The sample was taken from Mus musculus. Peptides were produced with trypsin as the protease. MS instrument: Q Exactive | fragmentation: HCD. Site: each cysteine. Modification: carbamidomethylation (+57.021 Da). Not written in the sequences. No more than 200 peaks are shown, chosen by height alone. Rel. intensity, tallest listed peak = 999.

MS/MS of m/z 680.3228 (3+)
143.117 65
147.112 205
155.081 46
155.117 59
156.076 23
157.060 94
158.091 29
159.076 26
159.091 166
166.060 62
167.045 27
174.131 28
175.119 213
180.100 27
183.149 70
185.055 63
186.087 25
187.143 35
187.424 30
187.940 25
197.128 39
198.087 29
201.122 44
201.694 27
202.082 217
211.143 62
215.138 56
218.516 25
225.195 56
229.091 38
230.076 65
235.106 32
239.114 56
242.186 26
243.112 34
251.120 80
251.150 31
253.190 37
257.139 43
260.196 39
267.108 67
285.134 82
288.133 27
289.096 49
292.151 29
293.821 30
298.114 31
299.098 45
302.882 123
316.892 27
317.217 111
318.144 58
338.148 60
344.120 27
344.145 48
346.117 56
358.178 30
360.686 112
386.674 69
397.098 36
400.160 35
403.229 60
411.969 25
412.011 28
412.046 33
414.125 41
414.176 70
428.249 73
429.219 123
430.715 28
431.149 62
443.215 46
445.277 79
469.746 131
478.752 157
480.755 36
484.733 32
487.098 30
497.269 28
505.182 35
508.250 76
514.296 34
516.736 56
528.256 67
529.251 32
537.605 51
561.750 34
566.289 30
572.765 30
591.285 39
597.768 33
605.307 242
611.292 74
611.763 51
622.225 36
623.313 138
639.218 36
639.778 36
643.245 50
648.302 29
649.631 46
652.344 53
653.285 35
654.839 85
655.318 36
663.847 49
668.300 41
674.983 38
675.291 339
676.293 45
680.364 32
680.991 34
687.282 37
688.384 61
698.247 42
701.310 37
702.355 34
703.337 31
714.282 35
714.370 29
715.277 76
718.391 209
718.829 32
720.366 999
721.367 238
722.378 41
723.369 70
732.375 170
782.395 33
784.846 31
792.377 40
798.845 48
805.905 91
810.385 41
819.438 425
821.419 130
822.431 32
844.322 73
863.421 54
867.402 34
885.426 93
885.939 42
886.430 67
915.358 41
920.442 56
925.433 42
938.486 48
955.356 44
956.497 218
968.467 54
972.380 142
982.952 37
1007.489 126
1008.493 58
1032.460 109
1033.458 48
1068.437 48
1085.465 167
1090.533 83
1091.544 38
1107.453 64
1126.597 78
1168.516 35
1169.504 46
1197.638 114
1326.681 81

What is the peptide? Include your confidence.
AVYHGM[+15.9949]PLM[+15.9949]WTPGYLDR, very strong

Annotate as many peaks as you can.
143.117 a2; 158.091 y1-NH3; 159.091 immonium W; 175.119 y1; 318.144 int(PGY); 338.148 b6++; 358.178 int(M[+15.9949]PL); 360.686 y6++; 386.674 b7++; 403.229 y3; 443.215 b8++; 505.182 int(YHGM[+15.9949]); 516.736 b9++; 528.256 b5; 566.289 y4; 605.307 y5-H2O; 611.292 b6-CH4SO; 623.313 y5; 675.291 b6; 676.293 b6 13C; 702.355 y6-H2O; 703.337 y6-NH3; 720.366 y6; 721.367 y6 13C; 821.419 y7; 885.426 b8; 886.430 b8 13C; 968.467 b9-CH4SO; 1007.489 y8; 1008.493 y8 13C; 1032.460 b9; 1033.458 b9 13C; 1090.533 y9-CH4SO; 1091.544 y9-CH4SO 13C

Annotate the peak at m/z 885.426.
At m/z 885.426 the ion is b8, which denotes the first 8 residues (AVYHGMPL), charge 1+.

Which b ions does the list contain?
b5, b6, b7, b8 and b9.

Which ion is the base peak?
m/z 720.366 represents y6, namely the last 6 residues (PGYLDR), charge 1+.

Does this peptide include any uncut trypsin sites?
No missed sites.